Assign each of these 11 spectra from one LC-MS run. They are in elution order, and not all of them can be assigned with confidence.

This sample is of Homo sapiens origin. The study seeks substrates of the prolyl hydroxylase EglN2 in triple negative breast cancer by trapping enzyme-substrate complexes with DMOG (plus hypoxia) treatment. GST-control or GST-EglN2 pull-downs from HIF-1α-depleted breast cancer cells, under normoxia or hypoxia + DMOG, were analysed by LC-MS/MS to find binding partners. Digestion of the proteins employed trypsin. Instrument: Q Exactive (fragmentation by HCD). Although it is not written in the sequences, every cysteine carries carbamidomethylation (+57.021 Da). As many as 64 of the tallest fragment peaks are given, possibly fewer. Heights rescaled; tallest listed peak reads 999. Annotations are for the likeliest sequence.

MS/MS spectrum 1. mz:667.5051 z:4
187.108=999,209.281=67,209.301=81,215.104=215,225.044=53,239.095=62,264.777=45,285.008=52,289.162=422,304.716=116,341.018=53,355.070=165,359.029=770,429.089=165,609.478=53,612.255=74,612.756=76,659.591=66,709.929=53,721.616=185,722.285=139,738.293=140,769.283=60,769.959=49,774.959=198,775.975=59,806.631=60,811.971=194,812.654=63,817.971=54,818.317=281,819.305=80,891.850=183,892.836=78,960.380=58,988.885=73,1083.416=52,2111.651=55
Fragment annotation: a2 (187.108), y2 (289.162), y12 2+ (818.317), b2 (215.104), y18 3+ (774.959), y17 3+ (721.616), y13 2+ (891.850), y11 2+ (738.293), y9 2+ M+1 (612.756), y9 2+ (612.255), y15 2+ (988.885), y15 3+ (659.591), y14 2+ (960.380), y19 3+ (817.971)
Putative peptide: DVECGEGHFCHDNQTCCRDNR at M+1 [99%]
Formula: C101H152N38O40S4; Share of listed intensity explained: 54%; Protein match: Progranulin (GRN, P28799); Position in protein: 518-538; Measured neutral mass: 2665.991 Da (M+1 peak); Residues whose order the peaks leave open: D1-V2, G5-E6, H11-D12, N13-D19, N20-R21

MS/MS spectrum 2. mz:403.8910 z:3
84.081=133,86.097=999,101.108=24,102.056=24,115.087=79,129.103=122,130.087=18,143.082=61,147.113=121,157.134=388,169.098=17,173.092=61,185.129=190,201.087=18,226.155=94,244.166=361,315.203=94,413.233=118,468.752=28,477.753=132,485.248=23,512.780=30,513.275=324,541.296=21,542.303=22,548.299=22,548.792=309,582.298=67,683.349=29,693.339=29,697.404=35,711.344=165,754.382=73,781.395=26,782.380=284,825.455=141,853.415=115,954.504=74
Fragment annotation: Imm-L/I (86.097), a2 (157.134), y2 (244.166), b6 (513.275), y11 2+ (548.792), b2 (185.129), y8 (825.455), Imm-K-NH3 (84.081), y9 2+ (477.753), y1-H2O (129.103), y1 (147.113), y8 2+ (413.233), y2-H2O (226.155), y3 (315.203), int(AA-CO) (115.087), y9 (954.504), int(AA) (143.082), int(AQ(deam)-CO) (173.092), y6 (697.404), y9-H2O 2+ (468.752), Imm-K (101.108), Imm-E (102.056), y5 (541.296), y1-NH3 (130.087), int(AQ(deam)) (201.087), int(AP) (169.098)
Putative peptide: LAAQ(deam)GARPEAPK [99%]
Formula: C52H88N16O17; Precursor mass error: -0.1 ppm; Share of listed intensity explained: 82%; Protein match: Prolyl hydroxylase EGLN2 (EGLN2, Q96KS0); Position in protein: 107-118; Measured neutral mass: 1208.651 Da; Residues whose order the peaks leave open: G5-A6, P8-E9

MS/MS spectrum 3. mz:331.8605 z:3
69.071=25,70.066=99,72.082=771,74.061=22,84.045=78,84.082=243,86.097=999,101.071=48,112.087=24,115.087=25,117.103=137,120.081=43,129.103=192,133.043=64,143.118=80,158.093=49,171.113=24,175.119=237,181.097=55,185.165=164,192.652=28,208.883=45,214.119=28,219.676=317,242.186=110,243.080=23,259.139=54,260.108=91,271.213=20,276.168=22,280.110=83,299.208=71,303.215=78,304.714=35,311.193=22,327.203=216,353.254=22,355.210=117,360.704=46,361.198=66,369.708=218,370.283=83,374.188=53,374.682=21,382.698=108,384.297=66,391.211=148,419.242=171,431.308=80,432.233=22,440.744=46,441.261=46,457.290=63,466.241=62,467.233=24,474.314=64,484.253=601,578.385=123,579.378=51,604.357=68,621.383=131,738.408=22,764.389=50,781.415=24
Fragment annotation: Imm-L/I (86.097), Imm-V (72.082), Imm-K-NH3 (84.082), y1 (175.119), a2 (185.165), y5 2+ (391.211), y4 (621.383), y5-NH3 2+ (382.698), int(VC) (260.108), y2 (303.215), y4-NH3 (604.357), y3 (474.314), Imm-C(cam) (133.043), y3-NH3 (457.290), y5-NH3 (764.389), y1-NH3 (158.093), y6 2+ (440.744), Imm-F (120.081), Imm-R-NH3 (112.087), y5 (781.415), y4 2+ (311.193), y6-NH3 2+ (432.233)
Putative peptide: LVCFK(carb)KR [85%]
Formula: C44H76N14O10S; Precursor mass error: +0.7 ppm; Share of listed intensity explained: 49%; Protein match: Glutathione S-transferase class-mu 26 kDa isozyme (P08515); Position in protein: 176-182; Measured neutral mass: 992.560 Da; Residues whose order the peaks leave open: none

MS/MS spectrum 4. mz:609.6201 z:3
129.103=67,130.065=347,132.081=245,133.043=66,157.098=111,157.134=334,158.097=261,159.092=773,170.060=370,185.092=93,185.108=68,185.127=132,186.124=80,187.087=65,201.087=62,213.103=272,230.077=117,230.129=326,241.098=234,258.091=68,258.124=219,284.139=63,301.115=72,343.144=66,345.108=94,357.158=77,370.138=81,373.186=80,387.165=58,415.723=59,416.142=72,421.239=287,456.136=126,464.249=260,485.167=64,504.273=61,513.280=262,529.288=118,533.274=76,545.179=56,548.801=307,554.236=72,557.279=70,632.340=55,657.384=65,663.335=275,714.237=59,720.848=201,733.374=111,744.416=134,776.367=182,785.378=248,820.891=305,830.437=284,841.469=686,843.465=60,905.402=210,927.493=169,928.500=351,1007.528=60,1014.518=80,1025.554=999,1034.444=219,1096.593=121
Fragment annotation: y9 (1025.554), Imm-W (159.092), y7 (841.469), y8 (928.500), a2 (230.129), y10 2+ (548.801), y16 2+ (820.891), y7 2+ (421.239), y13 2+ (663.335), y9 2+ (513.280), b2 (258.124), y14 2+ (720.848), b15 2+ (776.367), y6 (744.416), y10 (1096.593), y4 (529.288), int(DGG) (230.077), int(PS-CO) (157.098), int(PS) (185.092), y3 (373.186), int(GGDA) (301.115), y5 (657.384), int(PW) (284.139), int(AE) (201.087), y9-H2O 2+ (504.273), b3 (387.165)
Putative peptide: WAEDGGDAPSPSKRPWA [99%]
Formula: C81H115N23O26; Precursor mass error: +0.1 ppm; Share of listed intensity explained: 54%; Protein match: Prolyl hydroxylase EGLN2 (EGLN2, Q96KS0); Position in protein: 121-137; Measured neutral mass: 1825.838 Da; Residues whose order the peaks leave open: G5-D7, W16-A17

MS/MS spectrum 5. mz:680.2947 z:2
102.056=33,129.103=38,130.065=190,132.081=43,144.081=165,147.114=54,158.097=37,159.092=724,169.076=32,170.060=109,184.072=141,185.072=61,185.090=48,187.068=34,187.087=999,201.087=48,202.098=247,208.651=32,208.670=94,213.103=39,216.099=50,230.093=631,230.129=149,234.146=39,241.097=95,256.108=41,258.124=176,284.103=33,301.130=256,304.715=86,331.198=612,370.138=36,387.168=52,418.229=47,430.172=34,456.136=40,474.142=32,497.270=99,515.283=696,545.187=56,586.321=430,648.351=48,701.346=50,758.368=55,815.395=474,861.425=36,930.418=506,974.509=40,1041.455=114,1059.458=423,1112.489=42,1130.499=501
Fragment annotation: Imm-W (159.092), y5 (515.283), b1 (230.093), y3 (331.198), y10 (930.418), y12 (1130.499), y9 (815.395), y6 (586.321), y11 (1059.458), b2 (301.130), a1 (202.098), y11-H2O (1041.455), y5-H2O (497.270), y8 (758.368), y1 (147.114), y7 (701.346), int(AE) (201.087), int(PS) (185.090), y4 (418.229), y12-H2O (1112.489), y2 (234.146), y1-H2O (129.103), b3 (430.172), Imm-E (102.056)
Putative peptide: (carb)-WAEDGGDAPSPSK [80%]
Measured neutral mass: 1358.575 Da

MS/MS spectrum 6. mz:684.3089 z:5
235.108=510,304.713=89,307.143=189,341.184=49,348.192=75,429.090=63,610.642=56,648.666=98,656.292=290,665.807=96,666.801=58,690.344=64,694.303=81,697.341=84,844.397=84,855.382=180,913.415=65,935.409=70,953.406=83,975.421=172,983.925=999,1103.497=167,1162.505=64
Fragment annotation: y15 2+ (983.925), b2 (235.108), y15 3+ (656.292), y2 (307.143), y13 2+ (855.382), y15-NH3 2+ (975.421), y7 (953.406), y5 (694.303), b3 (348.192), y14 2+ (935.409), int(PKD) (341.184)
Putative peptide: SFIPKDNQNFCVPCYEKQHAMQCVQCK at M+1 [90%]
Formula: C145H222N42O44S5; Share of listed intensity explained: 73%; Protein match: Four and a half LIM domains protein 2 (FHL2, Q14192); Position in protein: 140-166; Measured neutral mass: 3416.508 Da (M+1 peak); Residues whose order the peaks leave open: S1-F2, P4-V12, Y15-A20, M21-Q22, C23-Q25, C26-K27

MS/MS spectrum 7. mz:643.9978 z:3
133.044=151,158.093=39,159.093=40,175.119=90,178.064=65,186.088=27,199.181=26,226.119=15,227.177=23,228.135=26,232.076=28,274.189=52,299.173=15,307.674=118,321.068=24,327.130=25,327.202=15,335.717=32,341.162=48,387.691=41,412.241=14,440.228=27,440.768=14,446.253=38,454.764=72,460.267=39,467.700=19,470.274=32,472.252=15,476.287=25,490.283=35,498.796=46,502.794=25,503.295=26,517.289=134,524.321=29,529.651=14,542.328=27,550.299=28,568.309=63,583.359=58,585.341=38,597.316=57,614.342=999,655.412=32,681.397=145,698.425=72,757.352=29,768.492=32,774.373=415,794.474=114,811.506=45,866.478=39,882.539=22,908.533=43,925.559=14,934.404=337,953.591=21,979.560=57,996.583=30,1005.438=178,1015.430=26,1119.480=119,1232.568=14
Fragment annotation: y5 (614.342), y6 (774.373), y7 (934.404), y8 (1005.438), Imm-C(cam) (133.044), b6-NH3 (681.397), y4 (517.289), y9 (1119.480), y5 2+ (307.674), b7-NH3 (794.474), y1 (175.119), b8-NH3 2+ (454.764), b6 (698.425), b5-NH3 (568.309), y5-NH3 (597.316), b9-NH3 (979.560), y2 (274.189), int(PGW) (341.162), b9 2+ (498.796), b7 (811.506), b8-NH3 (908.533), y6 2+ (387.691), Imm-W (159.093), y3 (460.267), y1-NH3 (158.093), b5 (585.341), b9-NH3 2+ (490.283), b9 (996.583), y6-NH3 (757.352), int(AC) (232.076), int(NA) (186.088), int(PGWV) (440.228), int(LN) (228.135), int(IL-CO) (199.181), b3-NH3 (327.130), int(CC) (321.068), int(IL) (227.177), y7 2+ (467.700), b4 (472.252), int(LNA) (299.173), y10 (1232.568), b8 (925.559)
Putative peptide: (carb)-KGDKILLNACCPGWVR [60%]; else KGDK(carb)ILLNACCPGWVR [25%]
The doubt is over which residue is modified.
Protein match: Carbonyl reductase [NADPH] 1 (CBR1, P16152); Position in protein: 217-232; Measured neutral mass: 1928.972 Da

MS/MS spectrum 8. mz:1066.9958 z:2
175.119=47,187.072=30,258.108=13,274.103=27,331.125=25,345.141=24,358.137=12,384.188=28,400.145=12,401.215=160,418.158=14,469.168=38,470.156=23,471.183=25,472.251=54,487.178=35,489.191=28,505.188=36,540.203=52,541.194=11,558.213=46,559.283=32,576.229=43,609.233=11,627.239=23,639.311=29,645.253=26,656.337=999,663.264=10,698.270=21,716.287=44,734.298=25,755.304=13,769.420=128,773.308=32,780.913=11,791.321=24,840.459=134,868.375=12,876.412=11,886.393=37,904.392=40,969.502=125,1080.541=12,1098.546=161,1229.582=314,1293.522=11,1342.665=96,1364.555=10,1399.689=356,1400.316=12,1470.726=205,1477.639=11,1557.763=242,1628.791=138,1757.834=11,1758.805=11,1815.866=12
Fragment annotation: y6 (656.337), y13 (1399.689), y11 (1229.582), y15 (1557.763), y14 (1470.726), y10 (1098.546), y3 (401.215), y16 (1628.791), y8 (840.459), y7 (769.420), y9 (969.502), y12 (1342.665), y4 (472.251), y1 (175.119), b7-H2O (558.213), b9-H2O (716.287), b7 (576.229), b11 (904.392), b11-H2O (886.393), b6 (505.188), b6-H2O (487.178), b10-H2O (773.308), y5 (559.283), int(GE) (187.072), y6-NH3 (639.311), y3-NH3 (384.188), int(SGE) (274.103), b8-H2O (645.253), int(GSGE) (331.125), b9 (734.298), int(SGEA) (345.141), b10 (791.321), int(GEA) (258.108), y10-H2O (1080.541), b5-H2O (358.137), b14 (1293.522), b16 (1477.639), y17 (1757.834), a11 (876.412), b15 (1364.555), b8 (663.264)
Putative peptide: SSGSGEASAGLMEEALPSAPER [99%]
Formula: C86H141N25O36S; Precursor mass error: +3.7 ppm; Share of listed intensity explained: 92%; Protein match: Prolyl hydroxylase EGLN2 (EGLN2, Q96KS0); Position in protein: 155-176; Measured neutral mass: 2131.977 Da; Residues whose order the peaks leave open: S1-G5, P20-E21

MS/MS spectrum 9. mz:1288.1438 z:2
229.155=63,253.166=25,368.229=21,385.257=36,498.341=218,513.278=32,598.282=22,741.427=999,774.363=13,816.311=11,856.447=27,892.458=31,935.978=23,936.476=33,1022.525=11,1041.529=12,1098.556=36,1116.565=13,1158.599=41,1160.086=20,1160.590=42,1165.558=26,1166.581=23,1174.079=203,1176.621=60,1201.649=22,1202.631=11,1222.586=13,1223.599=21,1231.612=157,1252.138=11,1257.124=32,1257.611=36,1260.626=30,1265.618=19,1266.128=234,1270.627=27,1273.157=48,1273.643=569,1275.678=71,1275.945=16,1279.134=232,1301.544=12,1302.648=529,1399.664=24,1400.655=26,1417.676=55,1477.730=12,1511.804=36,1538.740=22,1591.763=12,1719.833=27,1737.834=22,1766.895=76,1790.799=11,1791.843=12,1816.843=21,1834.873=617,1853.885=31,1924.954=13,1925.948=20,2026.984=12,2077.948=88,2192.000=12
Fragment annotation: y7 (741.427), b19 (1834.873), b13 (1273.643), y13 (1302.648), parent-H2O 2+ (1279.134), y4 (498.341), b24 2+ (1174.079), b22 (2077.948), y17-NH3 (1766.895), y2 (229.155), y14 (1417.676), y3 (385.257), y11 (1098.556), y18 2+ M+1 (936.476), y17 2+ (892.458), y8 (856.447), b18 (1719.833), y14-NH3 (1400.655), b24-NH3 2+ (1165.558), y14-H2O (1399.664), y23 2+ (1166.581), y18 2+ (935.978), b19-H2O (1816.843), y3-NH3 (368.229), y19-NH3 M+1 (1925.948), b25 2+ (1222.586), y19-NH3 (1924.954), b9-H2O (774.363), y10 (1041.529), b15 (1477.730), b17 (1591.763)
Putative peptide: ATATSTTASPLRDGFGGQDGGELRPL [99%]
Formula: C108H175N33O40; Precursor mass error: +2.2 ppm; Share of listed intensity explained: 78%; Protein match: Prolyl hydroxylase EGLN2 (EGLN2, Q96KS0); Position in protein: 66-91; Measured neutral mass: 2574.273 Da; Residues whose order the peaks leave open: A1-A3, T4-A8, P10-R12, G14-F15, G20-E22

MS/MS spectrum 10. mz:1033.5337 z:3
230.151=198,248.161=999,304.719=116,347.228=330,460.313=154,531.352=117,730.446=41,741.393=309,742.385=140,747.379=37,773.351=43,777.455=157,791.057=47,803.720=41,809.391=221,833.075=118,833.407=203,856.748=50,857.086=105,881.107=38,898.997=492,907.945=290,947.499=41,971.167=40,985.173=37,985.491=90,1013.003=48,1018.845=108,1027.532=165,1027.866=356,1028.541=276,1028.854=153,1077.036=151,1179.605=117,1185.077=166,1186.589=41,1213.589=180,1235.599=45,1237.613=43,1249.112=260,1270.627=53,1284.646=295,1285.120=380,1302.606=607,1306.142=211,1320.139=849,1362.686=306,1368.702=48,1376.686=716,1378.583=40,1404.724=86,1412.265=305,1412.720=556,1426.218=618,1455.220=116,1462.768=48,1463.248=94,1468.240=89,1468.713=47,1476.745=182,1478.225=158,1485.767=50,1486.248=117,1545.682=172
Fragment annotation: y2 (248.161), b27 2+ (1320.139), b28 2+ (1376.686), b29 2+ (1426.218), b13 (1302.606), y18 2+ (898.997), parent-NH3 3+ (1027.866), y3 (347.228), b7 (741.393), b18 2+ (907.945), b25 2+ (1249.112), y2-H2O (230.151), b30 2+ (1476.745), b24 2+ (1213.589), b16 (1545.682), b23 2+ (1185.077), parent-H2O 3+ (1027.532), y15 2+ (777.455), y4 (460.313), b21 2+ (1077.036), y5 (531.352), y24 2+ (1179.605), b30-NH3 2+ (1468.240), b20 2+ (1013.003), b16 2+ (773.351), y8 (730.446), y19-H2O 2+ (947.499)
Putative peptide: TASPLRDGFGGQDGGELRPLQSEGAAALVTK [90%]
Formula: C132H216N40O46; Precursor mass error: +0.0 ppm; Share of listed intensity explained: 62%; Protein match: Prolyl hydroxylase EGLN2 (EGLN2, Q96KS0); Position in protein: 72-102; Measured neutral mass: 3097.579 Da; Residues whose order the peaks leave open: T1-D7, G8-D13, G14-E16, L17-R18, P19-L20, S22-E23

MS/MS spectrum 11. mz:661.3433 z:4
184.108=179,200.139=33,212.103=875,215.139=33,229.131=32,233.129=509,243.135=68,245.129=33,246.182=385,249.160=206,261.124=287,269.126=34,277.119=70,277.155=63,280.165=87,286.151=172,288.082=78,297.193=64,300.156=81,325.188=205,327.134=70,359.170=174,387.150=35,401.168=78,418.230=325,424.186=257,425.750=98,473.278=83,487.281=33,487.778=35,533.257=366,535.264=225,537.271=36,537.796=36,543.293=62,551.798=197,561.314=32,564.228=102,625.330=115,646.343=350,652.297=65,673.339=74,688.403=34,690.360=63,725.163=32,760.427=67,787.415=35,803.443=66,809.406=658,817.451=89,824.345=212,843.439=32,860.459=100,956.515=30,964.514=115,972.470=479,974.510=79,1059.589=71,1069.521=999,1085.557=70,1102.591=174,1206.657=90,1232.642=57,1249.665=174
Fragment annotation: y9 (1069.521), int(PN) (212.103), y7 (809.406), int(PY-CO) (233.129), y8 (972.470), y2 (246.182), y5 (533.257), y6 (646.343), y4 (418.230), int(PY) (261.124), int(PYY) (424.186), y9 2+ (535.264), int(YI-CO) (249.160), b8 3+ (325.188), b9 2+ (551.798), int(PN-CO) (184.108), int(FPN) (359.170), b9 (1102.591), b10 (1249.665), b2 (286.151), b10 2+ (625.330), b7 (860.459), int(ELG) (300.156), int(DGD) (288.082), int(IDGD) (401.168), int(YY) (327.134), int(FE) (277.119), b9-NH3 (1085.557), int(EL) (243.135), b6 (803.443), int(PYYID) (652.297), int(YI) (277.155), b5 (690.360), b10-NH3 (1232.642), int(LPYY) (537.271), b8 2+ M+1 (487.778), int(DGDV) (387.150), b2-NH3 (269.126), int(FP) (245.129), int(EL-CO) (215.139), b8 2+ (487.281), y21 3+ (843.439), b4 (561.314), b8-NH3 (956.515)
Putative peptide: NK(carb)KFELGLEFPNLPYYIDGDVK [70%]; else (carb)-NKKFELGLEFPNLPYYIDGDVK [15%]
The doubt is over which residue is modified.
Protein match: Glutathione S-transferase class-mu 26 kDa isozyme (P08515); Position in protein: 43-64; Measured neutral mass: 2641.344 Da